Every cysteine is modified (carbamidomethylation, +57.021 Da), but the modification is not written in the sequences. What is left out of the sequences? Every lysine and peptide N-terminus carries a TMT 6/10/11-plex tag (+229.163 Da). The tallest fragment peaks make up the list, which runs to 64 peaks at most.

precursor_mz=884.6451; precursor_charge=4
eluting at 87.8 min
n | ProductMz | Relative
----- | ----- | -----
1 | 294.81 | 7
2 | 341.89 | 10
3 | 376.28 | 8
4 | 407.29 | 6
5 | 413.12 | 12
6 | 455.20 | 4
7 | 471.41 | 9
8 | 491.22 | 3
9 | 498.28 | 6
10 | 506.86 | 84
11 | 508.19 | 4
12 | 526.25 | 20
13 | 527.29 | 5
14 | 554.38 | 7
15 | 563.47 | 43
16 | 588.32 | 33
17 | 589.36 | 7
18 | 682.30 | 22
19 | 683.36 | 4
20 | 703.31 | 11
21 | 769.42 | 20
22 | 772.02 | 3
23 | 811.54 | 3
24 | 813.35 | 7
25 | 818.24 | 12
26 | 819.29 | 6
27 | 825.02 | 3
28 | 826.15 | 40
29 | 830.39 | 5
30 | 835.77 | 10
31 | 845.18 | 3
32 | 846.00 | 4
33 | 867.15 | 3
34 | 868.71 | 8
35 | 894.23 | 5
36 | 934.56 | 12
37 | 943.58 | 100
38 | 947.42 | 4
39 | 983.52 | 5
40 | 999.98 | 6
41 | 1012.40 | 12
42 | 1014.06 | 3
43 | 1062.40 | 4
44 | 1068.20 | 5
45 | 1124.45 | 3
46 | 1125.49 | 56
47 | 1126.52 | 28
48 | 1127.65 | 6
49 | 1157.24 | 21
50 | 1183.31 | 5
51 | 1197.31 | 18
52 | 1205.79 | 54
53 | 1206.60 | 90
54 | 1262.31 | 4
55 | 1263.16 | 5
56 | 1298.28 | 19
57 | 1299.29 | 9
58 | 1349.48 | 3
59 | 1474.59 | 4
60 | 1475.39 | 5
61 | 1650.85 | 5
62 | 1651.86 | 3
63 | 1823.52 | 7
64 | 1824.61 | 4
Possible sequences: {"APGVQMQAIPEDAIPEES[+79.9663]GDEDEDDPDK": "almost certain"}
Modifications: phosphorylation on S18 | Formula: C139[13C]8H230N33[15N]2O61PS | Theoretical neutral mass: 3534.5639 Da | Matched intensity: 77% | Cleavages seen: 17 of 27 | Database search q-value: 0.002 | Protein: Histone deacetylase 1 (HDAC1, Q13547) | Position in protein: 376-403 | Taxon: Homo sapiens | Measured neutral mass: 3534.551 Da | Peptide ends: one end was not made by the enzyme
What each peak is:
294.81: y3²⁺
341.89: b5²⁺
376.28: y1
455.20: b3
471.41: b7²⁺
491.22: y2
506.86: b8²⁺
526.25: a4
554.38: b4
563.47: b9²⁺
588.32: y3
589.36: y3+i
682.30: b5
683.36: b5+i
703.31: y4
769.42: b13²⁺
813.35: b6
818.24: y5
819.29: y5+i
826.15: b14²⁺
830.39: y12²⁺
846.00: y13-H3PO4²⁺
894.23: y14-H3PO4²⁺
934.56: y14-H2O²⁺ or y14-NH3²⁺
943.58: y14²⁺
947.42: y6
999.98: y15²⁺
1012.40: b8
1062.40: y7
1124.45: b20-H3PO4²⁺
1125.49: b9
1126.52: b9+i
1157.24: y18²⁺ or y19-H3PO4²⁺
1197.31: y19-NH3²⁺ or y19-H2O²⁺
1205.79: y19²⁺
1262.31: y20²⁺
1298.28: y21²⁺
1650.85: b14
1651.86: b14+i

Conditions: The analysed material came from Homo sapiens. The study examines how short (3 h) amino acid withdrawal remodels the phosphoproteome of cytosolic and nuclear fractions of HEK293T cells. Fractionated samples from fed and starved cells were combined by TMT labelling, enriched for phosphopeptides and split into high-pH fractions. Conditions of this sample: strain: HEK293T; material: cells; extract: phosphopeptide enrichment (Fe-NTA); fraction: 3. Enzyme used for proteolysis: trypsin. Acquisition: CID on Orbitrap Fusion Lumos. Fragment masses are of low resolution, good to about 0.5 m/z.